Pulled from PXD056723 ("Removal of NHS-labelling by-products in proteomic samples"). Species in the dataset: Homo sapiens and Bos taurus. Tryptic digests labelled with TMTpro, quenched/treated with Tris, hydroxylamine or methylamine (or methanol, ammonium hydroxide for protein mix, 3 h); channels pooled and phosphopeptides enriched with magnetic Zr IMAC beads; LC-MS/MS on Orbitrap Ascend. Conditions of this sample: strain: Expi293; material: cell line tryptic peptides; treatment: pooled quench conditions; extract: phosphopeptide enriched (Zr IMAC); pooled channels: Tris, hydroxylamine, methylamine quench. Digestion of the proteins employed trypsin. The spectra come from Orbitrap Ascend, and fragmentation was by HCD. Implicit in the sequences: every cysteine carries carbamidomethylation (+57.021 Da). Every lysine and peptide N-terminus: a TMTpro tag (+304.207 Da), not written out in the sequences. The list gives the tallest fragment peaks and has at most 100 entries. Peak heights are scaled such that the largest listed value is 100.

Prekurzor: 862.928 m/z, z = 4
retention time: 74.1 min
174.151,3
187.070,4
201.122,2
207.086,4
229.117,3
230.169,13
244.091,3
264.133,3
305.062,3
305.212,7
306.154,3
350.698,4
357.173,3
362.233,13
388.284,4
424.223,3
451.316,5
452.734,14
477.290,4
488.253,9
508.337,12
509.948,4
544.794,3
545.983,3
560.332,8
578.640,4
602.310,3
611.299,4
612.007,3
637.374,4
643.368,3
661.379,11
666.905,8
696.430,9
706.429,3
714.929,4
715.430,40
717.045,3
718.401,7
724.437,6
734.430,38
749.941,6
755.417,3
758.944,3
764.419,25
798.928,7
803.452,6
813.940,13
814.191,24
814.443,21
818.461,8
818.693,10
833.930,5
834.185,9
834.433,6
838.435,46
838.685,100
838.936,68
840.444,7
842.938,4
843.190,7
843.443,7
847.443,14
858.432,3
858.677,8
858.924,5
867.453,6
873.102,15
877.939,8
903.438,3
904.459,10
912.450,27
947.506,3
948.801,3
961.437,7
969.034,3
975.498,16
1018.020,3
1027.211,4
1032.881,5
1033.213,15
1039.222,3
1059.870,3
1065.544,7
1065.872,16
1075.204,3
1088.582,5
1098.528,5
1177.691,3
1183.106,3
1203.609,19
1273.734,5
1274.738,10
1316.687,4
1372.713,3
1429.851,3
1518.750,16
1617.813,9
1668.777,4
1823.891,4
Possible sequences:
#1 GPTTGEGALDLSDVHS[Phospho]PPKS[Phospho]PEGK, 0.99
Monoisotopic mass: 3447.7146 Da
Share of listed intensity explained: 64%
Bond coverage: 18 of 23
Protein match: Centrosomal protein 43 (CEP43, O95684)
Location: 141-164
Residues whose order the peaks leave open: P2-T3, S12-D13, P17-S20
Fragment matches: 838.69 -> parent-H3PO4^4 iso1, 838.94 -> parent-H3PO4^4 iso2, 838.44 -> parent-H3PO4^4, 715.43 -> y8-H3PO4^2, 734.43 -> y4, 912.45 -> b16-H3PO4^2, 764.42 -> y8^2, 1203.61 -> b10, 975.50 -> b8, 1518.75 -> b13, 847.44 -> b6, 362.23 -> b1, 508.34 -> y2, 661.38 -> b4, 904.46 -> b7, 1617.81 -> b14, 560.33 -> b3, 858.68 -> parent-NH3^4, 877.94 -> b15^2, 666.91 -> y7-H3PO4^2, 718.40 -> b5, 798.93 -> y9-H3PO4^2, 961.44 -> b16^2, 305.21 -> tag ion, 803.45 -> y5-H3PO4, 867.45 -> y10-H3PO4^2, 1088.58 -> b9, 858.92 -> parent-NH3^4 iso1, 451.32 -> y1, 509.95 -> y8^3, 637.37 -> y3, 1316.69 -> b11, 187.07 -> int. GE, 611.30 -> y10^3, 1823.89 -> b16-H3PO4, 947.51 -> a8, 244.09 -> int. GEG, 1429.85 -> y8-H3PO4, 858.43 -> parent-H2O^4, 357.17 -> int. PTTG, 1018.02 -> y13-H3PO4^2, 305.06 -> int. HS[Phospho], 643.37 -> b4-H2O, 229.12 -> int. LD, 755.42 -> y8-H2O^2, 201.12 -> int. LS